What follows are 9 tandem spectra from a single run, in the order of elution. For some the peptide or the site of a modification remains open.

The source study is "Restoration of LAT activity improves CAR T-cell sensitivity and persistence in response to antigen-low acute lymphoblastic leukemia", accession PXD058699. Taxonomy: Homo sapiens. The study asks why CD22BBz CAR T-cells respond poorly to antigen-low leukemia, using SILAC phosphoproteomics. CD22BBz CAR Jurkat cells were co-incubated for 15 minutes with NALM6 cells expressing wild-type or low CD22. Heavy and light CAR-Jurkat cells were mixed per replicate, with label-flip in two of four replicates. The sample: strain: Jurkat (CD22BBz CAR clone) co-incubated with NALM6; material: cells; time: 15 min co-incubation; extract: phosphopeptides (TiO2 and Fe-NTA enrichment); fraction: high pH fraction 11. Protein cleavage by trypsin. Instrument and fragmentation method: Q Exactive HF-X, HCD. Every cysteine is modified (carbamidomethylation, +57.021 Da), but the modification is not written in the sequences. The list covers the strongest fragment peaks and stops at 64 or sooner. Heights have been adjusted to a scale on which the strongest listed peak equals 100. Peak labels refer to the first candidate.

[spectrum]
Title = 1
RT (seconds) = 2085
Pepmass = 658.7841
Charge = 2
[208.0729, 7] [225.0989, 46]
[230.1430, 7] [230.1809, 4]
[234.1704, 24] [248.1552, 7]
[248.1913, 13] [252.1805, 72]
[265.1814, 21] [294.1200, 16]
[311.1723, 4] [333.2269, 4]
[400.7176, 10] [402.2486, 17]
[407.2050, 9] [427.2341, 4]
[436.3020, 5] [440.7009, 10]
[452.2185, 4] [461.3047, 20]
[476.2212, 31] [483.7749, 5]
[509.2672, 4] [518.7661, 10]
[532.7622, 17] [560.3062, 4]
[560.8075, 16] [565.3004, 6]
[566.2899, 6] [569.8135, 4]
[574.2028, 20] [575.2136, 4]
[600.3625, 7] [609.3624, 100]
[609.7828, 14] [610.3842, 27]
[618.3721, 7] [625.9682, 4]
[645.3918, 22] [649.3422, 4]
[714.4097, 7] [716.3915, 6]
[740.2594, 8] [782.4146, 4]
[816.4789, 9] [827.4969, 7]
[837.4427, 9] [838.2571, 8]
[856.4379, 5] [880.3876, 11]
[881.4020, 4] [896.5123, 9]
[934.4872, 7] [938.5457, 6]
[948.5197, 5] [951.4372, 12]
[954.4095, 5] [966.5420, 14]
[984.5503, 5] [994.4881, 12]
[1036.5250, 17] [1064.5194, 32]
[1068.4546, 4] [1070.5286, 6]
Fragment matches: {"265.18": "y2 +NK[Label:2H(4)]", "461.30": "y4 +PV", "645.39": "y6 +PS", "225.10": "b2 +SH", "248.16": "y2-NH3", "714.41": "y7-H3PO4", "827.50": "y8-H3PO4", "994.49": "y9-H3PO4", "294.12": "b3-H3PO4", "407.21": "b4-H3PO4", "574.20": "b5-H3PO4", "838.26": "b7-H2O", "954.41": "b9-H3PO4", "1068.45": "b10-H3PO4", "575.21": "b10-NH3²⁺", "609.78": "prec-H3PO4²⁺", "311.17": "int. PVN"}
Suggested sequence: SHS[Phospho]LS[Phospho]PSPVNK[Label:2H(4)] (very strong, 99%)
Monoisotopic mass: 1315.5513 Da | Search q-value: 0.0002 | Protein match: Centrosomal protein of 95 kDa (CEP95, Q96GE4) | Protein positions: 447-457

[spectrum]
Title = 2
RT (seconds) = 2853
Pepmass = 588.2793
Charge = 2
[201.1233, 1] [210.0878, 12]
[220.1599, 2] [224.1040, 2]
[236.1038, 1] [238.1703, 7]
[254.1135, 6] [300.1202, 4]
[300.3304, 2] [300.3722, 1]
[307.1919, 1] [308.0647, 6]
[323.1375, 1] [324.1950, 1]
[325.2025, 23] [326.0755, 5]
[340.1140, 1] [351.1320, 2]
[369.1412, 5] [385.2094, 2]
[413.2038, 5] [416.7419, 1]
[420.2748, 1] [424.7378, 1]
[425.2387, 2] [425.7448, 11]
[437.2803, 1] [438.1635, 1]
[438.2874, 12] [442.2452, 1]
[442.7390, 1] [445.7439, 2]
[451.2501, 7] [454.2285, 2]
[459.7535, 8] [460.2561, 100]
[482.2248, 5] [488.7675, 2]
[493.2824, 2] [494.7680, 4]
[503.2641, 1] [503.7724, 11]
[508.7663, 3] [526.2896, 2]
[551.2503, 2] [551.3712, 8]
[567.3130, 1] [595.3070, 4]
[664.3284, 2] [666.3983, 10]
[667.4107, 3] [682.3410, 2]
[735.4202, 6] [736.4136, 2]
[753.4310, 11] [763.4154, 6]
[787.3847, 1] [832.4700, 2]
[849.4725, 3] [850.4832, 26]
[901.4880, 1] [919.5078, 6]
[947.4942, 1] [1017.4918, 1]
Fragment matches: {"238.17": "y2 +SK[Label:2H(4)]", "325.20": "y3 +S", "438.29": "y4 +I", "551.37": "y5 +I", "666.40": "y6 +D", "753.43": "y7 +S", "850.48": "y8 +P", "425.74": "y8²⁺", "326.08": "b3 +ASS[Phospho]", "220.16": "y2-H2O", "307.19": "y3-H2O", "420.27": "y4-H2O", "735.42": "y7-H2O", "832.47": "y8-H2O", "416.74": "y8-H2O²⁺", "919.51": "y9-H3PO4", "460.26": "y9-H3PO4²⁺", "503.77": "y10-H3PO4²⁺", "308.06": "b3-H2O", "201.12": "int. IS", "300.12": "int. PSD", "413.20": "int. PSDI", "526.29": "int. PSDII"}
Suggested sequence: ASS[Phospho]PSDIISSK[Label:2H(4)] (very strong, 99%)
Monoisotopic mass: 1174.5421 Da | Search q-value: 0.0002 | Protein match: Zinc finger protein 608 (ZNF608, Q9ULD9) | Protein positions: 962-972

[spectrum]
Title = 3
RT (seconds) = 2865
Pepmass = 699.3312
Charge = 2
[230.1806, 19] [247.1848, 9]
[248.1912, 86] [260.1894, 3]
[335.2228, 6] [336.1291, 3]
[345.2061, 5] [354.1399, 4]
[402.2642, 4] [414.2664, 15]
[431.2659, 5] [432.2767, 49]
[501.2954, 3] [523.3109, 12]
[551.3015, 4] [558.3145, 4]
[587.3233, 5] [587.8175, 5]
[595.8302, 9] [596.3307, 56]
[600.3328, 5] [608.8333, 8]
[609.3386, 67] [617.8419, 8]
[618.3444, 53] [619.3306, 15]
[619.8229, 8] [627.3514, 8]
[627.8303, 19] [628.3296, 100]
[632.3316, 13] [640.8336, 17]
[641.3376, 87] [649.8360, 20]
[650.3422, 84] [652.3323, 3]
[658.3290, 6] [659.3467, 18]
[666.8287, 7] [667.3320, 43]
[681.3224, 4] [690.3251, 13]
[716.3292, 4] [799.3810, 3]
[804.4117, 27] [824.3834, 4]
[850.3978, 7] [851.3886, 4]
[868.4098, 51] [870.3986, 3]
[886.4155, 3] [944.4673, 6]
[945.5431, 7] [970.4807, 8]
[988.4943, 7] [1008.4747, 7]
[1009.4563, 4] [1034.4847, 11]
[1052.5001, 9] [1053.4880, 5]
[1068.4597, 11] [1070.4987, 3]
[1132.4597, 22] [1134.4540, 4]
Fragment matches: {"248.19": "y2 +PK[Label:2H(4)]", "335.22": "y3 +S", "432.28": "y4 +P", "551.30": "b5", "799.38": "b7 +M[Oxidation]T", "230.18": "y2-H2O", "414.27": "y4-H2O", "501.30": "y5-H3PO4", "681.32": "b6-NH3", "868.41": "b8-H3PO4", "1052.50": "b10-H3PO4", "1132.46": "b10-H2O", "523.31": "a5", "650.34": "prec-H3PO4²⁺", "667.33": "prec-CH4SO²⁺", "690.33": "prec-H2O²⁺"}
Suggested sequence: R[Label:13C(6)]GPSFM[Oxidation]TS[Phospho]PSPK[Label:2H(4)] (moderate, 80%)

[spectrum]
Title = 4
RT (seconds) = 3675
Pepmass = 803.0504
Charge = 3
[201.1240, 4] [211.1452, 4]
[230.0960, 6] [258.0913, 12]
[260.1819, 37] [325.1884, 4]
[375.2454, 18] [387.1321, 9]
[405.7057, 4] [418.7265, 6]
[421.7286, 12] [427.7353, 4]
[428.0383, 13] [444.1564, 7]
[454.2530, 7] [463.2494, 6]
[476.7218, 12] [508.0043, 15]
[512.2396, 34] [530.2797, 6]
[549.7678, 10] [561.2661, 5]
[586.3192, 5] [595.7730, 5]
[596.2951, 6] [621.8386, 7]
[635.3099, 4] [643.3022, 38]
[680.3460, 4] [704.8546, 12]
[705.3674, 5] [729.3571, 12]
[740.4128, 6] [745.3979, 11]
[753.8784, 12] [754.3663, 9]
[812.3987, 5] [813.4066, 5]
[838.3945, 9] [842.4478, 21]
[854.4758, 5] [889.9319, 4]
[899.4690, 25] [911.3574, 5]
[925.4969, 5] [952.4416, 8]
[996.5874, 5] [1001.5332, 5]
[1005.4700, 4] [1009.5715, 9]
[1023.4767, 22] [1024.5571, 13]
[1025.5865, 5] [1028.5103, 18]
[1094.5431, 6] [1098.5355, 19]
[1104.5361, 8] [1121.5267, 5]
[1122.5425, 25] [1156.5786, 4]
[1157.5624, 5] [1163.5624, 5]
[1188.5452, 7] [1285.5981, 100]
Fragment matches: {"375.25": "y3 +PPR[Label:13C(6)]", "745.40": "y7", "842.45": "y8 +P", "421.73": "y8²⁺", "899.47": "y9 +G", "1028.51": "y10 +E", "1188.55": "y11 +C", "1285.60": "y12 +P", "643.30": "y12²⁺", "260.18": "b2 +R[Label:13C(6)]P", "838.39": "b8", "952.44": "b9 +N", "476.72": "b9²⁺", "1023.48": "b10 +A", "512.24": "b10²⁺", "1122.54": "b11 +V", "530.28": "b6-H3PO4", "740.41": "b8-H3PO4", "427.74": "b9-H3PO4²⁺", "925.50": "b10-H3PO4", "1005.47": "b10-H2O", "463.25": "b10-H3PO4²⁺", "1024.56": "b11-H3PO4", "1104.54": "b11-H2O", "1094.54": "a11", "211.15": "int. PL", "230.10": "int. PC-CO", "258.09": "int. PC", "325.19": "int. PLN", "387.13": "int. PCE", "444.16": "int. PCEG"}
Suggested sequence: R[Label:13C(6)]PGGSS[Phospho]PLNAVPCEGPPGSEPPR[Label:13C(6)] (moderate, 75%); or R[Label:13C(6)]PGGS[Phospho]SPLNAVPCEGPPGSEPPR[Label:13C(6)] (very weak, 20%)
Localization is not certain.
Protein match: Protein PRRC2A (PRRC2A, P48634) | Protein positions: 1686-1708

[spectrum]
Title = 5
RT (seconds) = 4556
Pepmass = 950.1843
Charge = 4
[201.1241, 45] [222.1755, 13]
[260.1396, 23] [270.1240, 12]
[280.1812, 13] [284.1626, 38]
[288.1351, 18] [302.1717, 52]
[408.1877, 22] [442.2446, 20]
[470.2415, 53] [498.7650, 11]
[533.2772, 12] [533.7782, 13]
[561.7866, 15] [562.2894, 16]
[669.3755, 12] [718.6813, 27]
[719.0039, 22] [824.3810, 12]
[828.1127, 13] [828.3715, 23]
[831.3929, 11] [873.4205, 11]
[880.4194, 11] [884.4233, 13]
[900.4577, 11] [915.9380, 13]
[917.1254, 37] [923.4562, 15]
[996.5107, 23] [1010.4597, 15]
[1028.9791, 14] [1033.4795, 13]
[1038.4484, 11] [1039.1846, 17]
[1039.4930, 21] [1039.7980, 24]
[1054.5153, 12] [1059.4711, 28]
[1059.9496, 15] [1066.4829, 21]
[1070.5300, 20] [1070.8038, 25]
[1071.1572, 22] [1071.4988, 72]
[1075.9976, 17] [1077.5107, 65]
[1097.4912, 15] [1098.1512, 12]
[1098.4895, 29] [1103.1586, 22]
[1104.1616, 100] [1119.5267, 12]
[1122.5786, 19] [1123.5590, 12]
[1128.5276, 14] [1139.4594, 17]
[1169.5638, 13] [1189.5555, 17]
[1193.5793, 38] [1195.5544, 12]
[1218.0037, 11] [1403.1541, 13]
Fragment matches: {"222.18": "y2 +AK[Label:2H(4)]", "1193.58": "y10", "915.94": "y16²⁺", "1028.98": "y18²⁺ +PE", "1077.51": "y19²⁺ +P", "718.68": "y19³⁺", "1403.15": "y26²⁺", "1104.16": "y31³⁺", "201.12": "b2 +SL", "302.17": "b3 +T", "1119.53": "y20-NH3²⁺", "284.16": "b3-H2O", "470.24": "b4-H2O"}
Suggested sequence: SLTWPPSGS[Phospho]PSHAGTTPPENGLSEHPCETEQINAK[Label:2H(4)] (weak, 55%); or SLTWPPS[Phospho]GSPSHAGTTPPENGLSEHPCETEQINAK[Label:2H(4)] (very weak, 15%); or SLTWPPSGSPSHAGTT[Phospho]PPENGLSEHPCETEQINAK[Label:2H(4)] (very weak, 10%); or SLTWPPSGSPS[Phospho]HAGTTPPENGLSEHPCETEQINAK[Label:2H(4)] (very weak, 5%)
Localization is not certain.
Protein match: Nuclear autoantigen Sp-100 (SP100, P23497) | Protein positions: 183-217

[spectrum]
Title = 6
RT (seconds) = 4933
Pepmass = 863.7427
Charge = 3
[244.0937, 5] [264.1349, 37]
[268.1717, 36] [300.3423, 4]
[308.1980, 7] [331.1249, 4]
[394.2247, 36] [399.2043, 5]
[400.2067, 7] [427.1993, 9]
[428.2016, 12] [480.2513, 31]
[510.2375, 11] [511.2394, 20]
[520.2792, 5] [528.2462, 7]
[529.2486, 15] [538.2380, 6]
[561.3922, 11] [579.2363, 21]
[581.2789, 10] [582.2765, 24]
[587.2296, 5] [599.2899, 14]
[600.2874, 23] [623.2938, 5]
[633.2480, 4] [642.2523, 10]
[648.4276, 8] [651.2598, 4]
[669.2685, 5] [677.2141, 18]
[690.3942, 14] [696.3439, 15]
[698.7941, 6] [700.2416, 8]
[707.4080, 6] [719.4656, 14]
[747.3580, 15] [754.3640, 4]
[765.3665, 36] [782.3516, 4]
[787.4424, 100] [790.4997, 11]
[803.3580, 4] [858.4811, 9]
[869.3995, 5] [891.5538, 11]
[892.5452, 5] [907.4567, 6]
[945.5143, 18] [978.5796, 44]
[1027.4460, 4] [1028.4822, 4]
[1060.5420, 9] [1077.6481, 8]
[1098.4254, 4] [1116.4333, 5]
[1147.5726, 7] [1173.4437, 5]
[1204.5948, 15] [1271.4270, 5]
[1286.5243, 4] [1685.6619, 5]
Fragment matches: {"561.39": "y5", "648.43": "y6 +S", "719.47": "y7 +A", "790.50": "y8 +A", "891.55": "y9 +T", "978.58": "y10 +S", "1077.65": "y11 +V", "700.24": "b13²⁺", "244.09": "b3-H3PO4", "331.12": "b4-H3PO4", "633.25": "b7-H3PO4", "651.26": "b13-H3PO4²⁺"}
Suggested sequence: S[Phospho]SSSSSQPEHSAM[Oxidation]LVSTAASPSLIK[Label:2H(4)] (very weak, 30%); or SSSSSS[Phospho]QPEHSAM[Oxidation]LVSTAASPSLIK[Label:2H(4)] (very weak, 15%); or SSSSSSQPEHS[Phospho]AM[Oxidation]LVSTAASPSLIK[Label:2H(4)] (very weak, 10%); or SSS[Phospho]SSSQPEHSAM[Oxidation]LVSTAASPSLIK[Label:2H(4)] (very weak, 10%)
Localization is not certain.

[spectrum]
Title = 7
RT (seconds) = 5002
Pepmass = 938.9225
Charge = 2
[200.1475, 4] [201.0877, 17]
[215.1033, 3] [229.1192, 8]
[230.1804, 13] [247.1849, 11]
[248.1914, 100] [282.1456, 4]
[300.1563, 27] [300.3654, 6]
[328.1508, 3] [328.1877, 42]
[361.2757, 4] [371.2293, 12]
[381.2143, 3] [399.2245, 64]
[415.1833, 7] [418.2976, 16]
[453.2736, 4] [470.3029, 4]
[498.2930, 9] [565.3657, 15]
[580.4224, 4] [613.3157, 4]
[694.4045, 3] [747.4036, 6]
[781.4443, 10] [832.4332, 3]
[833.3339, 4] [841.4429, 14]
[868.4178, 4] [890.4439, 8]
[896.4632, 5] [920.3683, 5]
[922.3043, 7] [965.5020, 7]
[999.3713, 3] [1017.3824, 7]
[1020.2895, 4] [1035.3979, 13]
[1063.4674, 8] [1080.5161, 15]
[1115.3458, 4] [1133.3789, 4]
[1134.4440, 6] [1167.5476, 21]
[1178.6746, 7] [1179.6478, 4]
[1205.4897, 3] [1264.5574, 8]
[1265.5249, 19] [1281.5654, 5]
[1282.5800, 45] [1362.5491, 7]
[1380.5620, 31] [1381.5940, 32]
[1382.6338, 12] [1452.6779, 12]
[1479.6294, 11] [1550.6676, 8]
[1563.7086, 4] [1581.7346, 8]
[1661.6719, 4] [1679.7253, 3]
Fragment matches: {"248.19": "y2 +PK[Label:2H(4)]", "361.28": "y3 +I", "418.30": "y4 +G", "565.37": "y5 +F", "694.40": "y6 +E", "781.44": "y7 +S", "896.46": "y8 +D", "1063.47": "y9 +S[Phospho]", "1265.52": "y11 +SD", "328.19": "b3 +VVE", "399.22": "b4 +A", "498.29": "b5 +V", "230.18": "y2-H2O", "1080.52": "y10-H3PO4", "1167.55": "y11-H3PO4", "1362.55": "y12-NH3", "381.21": "b4-H2O", "371.23": "a4", "201.09": "int. EA", "229.12": "int. VE", "282.15": "int. VEA-H2O", "300.16": "int. VEA"}
Suggested sequence: VVEAVNSDS[Phospho]DSEFGIPK[Label:2H(4)] (strong, 90%)
Monoisotopic mass: 1875.8441 Da | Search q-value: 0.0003 | Protein match: DNA topoisomerase 2-beta (TOP2B, Q02880) | Protein positions: 1516-1532

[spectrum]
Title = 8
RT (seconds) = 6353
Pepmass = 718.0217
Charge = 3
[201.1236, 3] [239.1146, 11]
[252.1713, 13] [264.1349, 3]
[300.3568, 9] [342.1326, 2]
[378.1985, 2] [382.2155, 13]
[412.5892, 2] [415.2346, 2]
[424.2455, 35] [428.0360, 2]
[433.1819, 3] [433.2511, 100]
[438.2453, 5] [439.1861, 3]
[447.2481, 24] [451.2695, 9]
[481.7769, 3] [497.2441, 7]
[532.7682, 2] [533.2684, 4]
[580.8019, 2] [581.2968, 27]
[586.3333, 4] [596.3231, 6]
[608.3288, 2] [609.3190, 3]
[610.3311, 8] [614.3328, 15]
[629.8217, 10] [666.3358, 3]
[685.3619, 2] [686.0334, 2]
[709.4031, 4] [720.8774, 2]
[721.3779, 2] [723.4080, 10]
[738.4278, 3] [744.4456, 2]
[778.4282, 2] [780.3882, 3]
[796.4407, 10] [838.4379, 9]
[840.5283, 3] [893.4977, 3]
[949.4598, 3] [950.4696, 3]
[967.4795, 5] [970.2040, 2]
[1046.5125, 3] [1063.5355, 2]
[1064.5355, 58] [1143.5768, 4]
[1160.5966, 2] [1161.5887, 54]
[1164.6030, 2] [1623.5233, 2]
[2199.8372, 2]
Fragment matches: {"382.22": "y3 +NSR[Label:13C(6)]", "497.24": "y4 +D", "610.33": "y5 +L", "723.41": "y6 +L", "838.44": "y7 +D", "967.48": "y8 +E", "1064.54": "y9 +P", "532.77": "y9²⁺", "1161.59": "y10 +P", "581.30": "y10²⁺", "629.82": "y11²⁺ +P", "239.11": "b2 +HT", "451.27": "b4 +VL", "614.33": "b5 +Y", "949.46": "y8-H2O", "1046.51": "y9-H2O", "1143.58": "y10-H2O", "720.88": "y13-H3PO4²⁺", "433.25": "b4-H2O", "596.32": "b5-H2O", "709.40": "b6-H2O", "796.44": "b7-H3PO4", "893.50": "b8-H3PO4", "447.25": "b8-H3PO4²⁺", "666.34": "b12-H3PO4²⁺", "586.33": "a5", "685.36": "prec-H3PO4³⁺", "201.12": "int. TV", "342.13": "int. PED", "439.19": "int. PPED", "721.38": "y13-H3PO4²⁺ M+1", "950.47": "y8-H2O M+1"}
Suggested sequence: HTVLYIS[Phospho]PPPEDLLDNSR[Label:13C(6)] (very strong, 99%)
Monoisotopic mass: 2151.0345 Da | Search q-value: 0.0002 | Protein match: Nuclear factor of activated T-cells 5 (NFAT5, O94916) | Protein positions: 139-156

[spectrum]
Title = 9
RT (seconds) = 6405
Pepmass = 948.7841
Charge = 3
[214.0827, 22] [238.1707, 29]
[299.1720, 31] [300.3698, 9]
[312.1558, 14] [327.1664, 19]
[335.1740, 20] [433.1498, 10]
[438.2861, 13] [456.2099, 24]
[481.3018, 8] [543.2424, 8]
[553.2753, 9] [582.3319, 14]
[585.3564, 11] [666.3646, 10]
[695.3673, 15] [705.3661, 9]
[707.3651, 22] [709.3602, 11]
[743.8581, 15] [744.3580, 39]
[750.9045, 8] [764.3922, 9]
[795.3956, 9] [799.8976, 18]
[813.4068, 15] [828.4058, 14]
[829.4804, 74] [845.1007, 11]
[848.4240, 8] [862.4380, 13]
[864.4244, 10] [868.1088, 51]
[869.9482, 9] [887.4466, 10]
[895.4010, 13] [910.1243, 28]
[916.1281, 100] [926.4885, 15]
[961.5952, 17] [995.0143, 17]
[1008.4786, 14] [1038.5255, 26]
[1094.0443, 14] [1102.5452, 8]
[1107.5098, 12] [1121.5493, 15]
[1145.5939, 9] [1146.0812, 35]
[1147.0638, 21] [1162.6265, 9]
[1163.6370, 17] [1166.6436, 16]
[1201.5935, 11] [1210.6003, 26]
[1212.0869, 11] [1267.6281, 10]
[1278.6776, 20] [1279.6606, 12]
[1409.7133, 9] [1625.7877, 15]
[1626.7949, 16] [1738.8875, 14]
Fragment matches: {"238.17": "y2 +SK[Label:2H(4)]", "438.29": "y4 +SL", "585.36": "y5 +F", "829.48": "y7 +PF", "961.60": "y8 +K[Label:2H(4)]", "481.30": "y8²⁺", "582.33": "y10²⁺ +SD", "1278.68": "y11 +D", "1409.71": "y12 +M", "705.37": "y12²⁺", "1625.79": "y14 +SE", "813.41": "y14²⁺", "1738.89": "y15 +L", "869.95": "y15²⁺", "926.49": "y16²⁺ +L", "995.01": "y17²⁺ +H", "1038.53": "y18²⁺ +S", "1146.08": "y20²⁺ +SQ", "1210.60": "y21²⁺ +E", "845.10": "y22³⁺ +L", "1094.04": "y19-NH3²⁺", "1201.59": "y21-H2O²⁺", "214.08": "b3-H3PO4", "327.17": "b4-H3PO4", "456.21": "b5-H3PO4", "543.24": "b6-H3PO4", "895.40": "b9-H3PO4", "1008.48": "b10-H3PO4", "1121.55": "b11-H3PO4", "916.13": "prec-H3PO4³⁺", "1626.79": "y14 M+1"}
Suggested sequence: SGS[Phospho]LESQSHLLSEMDSDK[Label:2H(4)]PFFSLSK[Label:2H(4)] (moderate, 70%); or S[Phospho]GSLESQSHLLSEMDSDK[Label:2H(4)]PFFSLSK[Label:2H(4)] (very weak, 25%)
Localization is not certain.
Protein match: FERM domain-containing protein 4B (FRMD4B, Q9Y2L6) | Protein positions: 692-716